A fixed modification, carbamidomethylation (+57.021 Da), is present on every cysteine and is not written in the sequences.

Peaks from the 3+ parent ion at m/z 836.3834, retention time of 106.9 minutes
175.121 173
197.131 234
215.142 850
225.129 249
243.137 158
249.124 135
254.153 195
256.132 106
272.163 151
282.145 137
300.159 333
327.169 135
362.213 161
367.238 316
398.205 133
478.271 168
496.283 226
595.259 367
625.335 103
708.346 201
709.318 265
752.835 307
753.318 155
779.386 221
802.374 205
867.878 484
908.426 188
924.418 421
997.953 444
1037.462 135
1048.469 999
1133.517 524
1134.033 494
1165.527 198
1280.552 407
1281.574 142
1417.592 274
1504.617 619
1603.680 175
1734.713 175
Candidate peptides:
#1 [Acetyl]-AAAAAAAGDSDSWDADAFSVEDPVR (0.60)
#2 something unlisted (0.40)
Explained peaks: {"175.121": "y1", "256.132": "b3", "327.169": "b4", "398.205": "b5"}

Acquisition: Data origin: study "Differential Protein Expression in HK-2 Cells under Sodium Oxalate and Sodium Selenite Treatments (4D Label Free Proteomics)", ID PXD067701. Taxonomy: Homo sapiens. Enzyme used for proteolysis: trypsin. Peptides were fragmented with HCD and the spectra were recorded on Q Exactive.